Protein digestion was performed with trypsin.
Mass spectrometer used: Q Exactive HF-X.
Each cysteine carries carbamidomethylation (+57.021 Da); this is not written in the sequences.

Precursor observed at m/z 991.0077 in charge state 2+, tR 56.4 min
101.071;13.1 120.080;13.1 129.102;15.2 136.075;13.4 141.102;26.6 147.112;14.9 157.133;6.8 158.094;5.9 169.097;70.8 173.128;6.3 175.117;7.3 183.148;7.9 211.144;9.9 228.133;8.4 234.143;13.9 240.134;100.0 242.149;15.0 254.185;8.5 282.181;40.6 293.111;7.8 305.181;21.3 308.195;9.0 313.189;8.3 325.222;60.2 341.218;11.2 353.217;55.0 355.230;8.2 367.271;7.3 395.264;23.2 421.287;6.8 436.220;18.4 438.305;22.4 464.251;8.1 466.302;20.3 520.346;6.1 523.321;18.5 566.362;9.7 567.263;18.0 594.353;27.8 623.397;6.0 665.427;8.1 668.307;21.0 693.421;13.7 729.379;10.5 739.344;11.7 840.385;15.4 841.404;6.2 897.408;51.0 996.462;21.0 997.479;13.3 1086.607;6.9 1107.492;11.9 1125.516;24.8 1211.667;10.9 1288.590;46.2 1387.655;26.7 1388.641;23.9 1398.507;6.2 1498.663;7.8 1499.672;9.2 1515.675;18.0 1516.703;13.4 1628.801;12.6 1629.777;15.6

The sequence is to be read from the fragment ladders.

The neutral mass is 1980.001 Da for the 2+ precursor at m/z 991.0077.

The y ions, taken from the C-terminus, build up from water plus a proton (19.018):
y1 147.112: +128.094 = K
y2 234.143: +87.031 = S
y3 305.181: +71.038 = A
y4 436.220: +131.039 = M
y5 567.263: +131.043 = M
y6 668.307: +101.044 = T
y7 739.344: +71.037 = A
y8 840.385: +101.041 = T
y9 897.408: +57.023 = G
y11 1125.516: +228.108 = possibly D + L/I, or E + V, or M + P (order not shown)
y12 1288.590: +163.074 = Y
y13 1387.655: +99.065 = V
y15 1628.801: +241.146 = possibly L/I + Q (order not shown)
Gap from the last y ion to MH+: 352.21 = residues not identified by this step

The b ladder begins at 1.007 (a proton) and is read from the N-terminus:
b2 169.097: +168.090 = possibly A + P (order not shown)
b3 240.134: +71.037 = A
b4 353.217: +113.083 = L/I
b5 466.302: +113.085 = L/I
b6 594.353: +128.051 = Q
b7 693.421: +99.068 = V

Combined: <168.090>ALLQVY<228.108>GTATMMASK. These steps give only the mass of each gap. L is written for L/I.

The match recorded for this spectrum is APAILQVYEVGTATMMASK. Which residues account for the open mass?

The gap of 168.090 is AP, calculated 168.090.
The gap of 228.108 is EV, calculated 228.111.
The whole peptide comes to 1980.006 Da, against 1980.001 measured.

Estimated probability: 99%
Matched peaks: 101.071 [Imm-Q], 129.102 [y1-H2O], 136.075 [Imm-Y], 141.102 [a2], 147.112 [y1], 169.097 [b2], 228.133 [int(QV)], 234.143 [y2], 240.134 [b3], 242.149 [int(LQ)], 282.181 [int(PAI)], 293.111 [int(YE)], 305.181 [y3], 325.222 [a4], 341.218 [int(LQV)], 353.217 [b4], 355.230 [int(ILQ)], 395.264 [int(PAIL)], 436.220 [y4], 438.305 [a5], 466.302 [b5], 523.321 [int(PAILQ)], 566.362 [a6], 567.263 [y5], 594.353 [b6], 665.427 [a7], 668.307 [y6], 693.421 [b7], 739.344 [y7], 840.385 [y8], 897.408 [y9], 1125.516 [y11], 1288.590 [y12], 1387.655 [y13], 1628.801 [y15]